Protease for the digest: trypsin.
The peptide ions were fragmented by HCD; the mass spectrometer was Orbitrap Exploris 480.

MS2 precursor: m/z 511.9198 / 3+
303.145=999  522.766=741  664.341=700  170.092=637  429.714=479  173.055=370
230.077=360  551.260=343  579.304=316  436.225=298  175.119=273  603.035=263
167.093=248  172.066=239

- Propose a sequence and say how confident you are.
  {"DGGFLSVH(+57.02)IDFNR": "90%"}

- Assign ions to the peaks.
  y1 +R = 175.119, y3 +FN = 436.225, y4 +D = 551.260, y5 +I = 664.341, y6(2+) +H(+57.02) = 429.714, y8(2+) +SV = 522.766, y9(2+) +L = 579.304, b2 +DG = 173.055, b3 +G = 230.077

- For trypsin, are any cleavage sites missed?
  None.

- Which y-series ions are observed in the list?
  y1, y3, y4, y5, y6, y8 and y9.

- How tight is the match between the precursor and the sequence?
  Calculated m/z 511.9197 implies an error of +0.2 ppm.